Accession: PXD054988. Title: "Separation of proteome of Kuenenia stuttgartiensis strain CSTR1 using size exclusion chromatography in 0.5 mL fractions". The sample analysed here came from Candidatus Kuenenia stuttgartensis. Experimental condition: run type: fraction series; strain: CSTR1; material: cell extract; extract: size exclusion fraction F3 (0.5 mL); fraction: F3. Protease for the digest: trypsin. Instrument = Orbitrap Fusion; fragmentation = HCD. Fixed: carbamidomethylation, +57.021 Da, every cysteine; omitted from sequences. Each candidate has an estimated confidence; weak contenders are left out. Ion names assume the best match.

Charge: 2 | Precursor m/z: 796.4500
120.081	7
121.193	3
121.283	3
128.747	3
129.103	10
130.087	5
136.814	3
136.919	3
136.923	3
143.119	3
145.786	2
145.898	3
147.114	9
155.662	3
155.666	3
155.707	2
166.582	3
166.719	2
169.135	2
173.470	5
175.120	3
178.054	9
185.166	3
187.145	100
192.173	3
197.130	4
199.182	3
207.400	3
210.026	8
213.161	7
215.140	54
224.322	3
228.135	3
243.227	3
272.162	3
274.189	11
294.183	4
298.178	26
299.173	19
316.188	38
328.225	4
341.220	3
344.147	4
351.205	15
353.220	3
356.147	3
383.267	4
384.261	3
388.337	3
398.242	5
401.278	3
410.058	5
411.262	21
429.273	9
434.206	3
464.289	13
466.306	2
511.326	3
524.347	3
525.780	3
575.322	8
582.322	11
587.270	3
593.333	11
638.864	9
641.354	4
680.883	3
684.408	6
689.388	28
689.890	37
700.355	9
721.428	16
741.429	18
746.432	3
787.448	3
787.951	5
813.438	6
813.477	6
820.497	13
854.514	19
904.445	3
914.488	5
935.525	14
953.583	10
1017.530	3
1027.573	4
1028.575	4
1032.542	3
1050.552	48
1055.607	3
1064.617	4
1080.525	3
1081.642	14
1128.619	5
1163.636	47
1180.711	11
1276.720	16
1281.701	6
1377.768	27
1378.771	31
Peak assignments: y_1+ 147.114, y_2+ 294.183, y_3+ 351.205, y_4+ 464.289, y_5+ 593.333, y_6+ 721.428, y_7+ 820.497, y_8+ 935.525, y_9+ 1050.552, y_9++ 525.780, y_10+ 1163.636, y_10++ 582.322, y_11+ 1276.720, y_11++ 638.864, y_12+ 1377.768, y_12++ 689.388, b_2+ 215.140, b_3+ 316.188, b_4+ 429.273, b_10+ 1128.619, y_1-H2O+ 129.103, y_1-NH3+ 130.087, y_5-H2O+ 575.322, y_9-H2O+ 1032.542, b_2-H2O+ 197.130, b_3-H2O+ 298.178, b_4-H2O+ 411.262, b_5-H2O+ 524.347, b_12-NH3+ 1281.701, b_12-NH3++ 641.354, a_2+ 187.145, a_4+ 401.278, prec-H2O++ 787.448, int ITL 328.225, int LDD 344.147, F immonium 120.081, y_12++ 13C 689.890, prec-H2O++ 13C 787.951, y_12+ 13C 1378.771
Possible sequences:
#1 TITLLDDVKEIGFK: 99%
Modifications: none | Matched intensity: 69% | Bond coverage: 12 of 13 | Source protein: DNA-directed RNA polymerase subunit beta' (rpoC, Q1Q127) | Protein positions: 614-627 | Taxon: Kuenenia stuttgartiensis | Residues the ladder does not order: T1-I2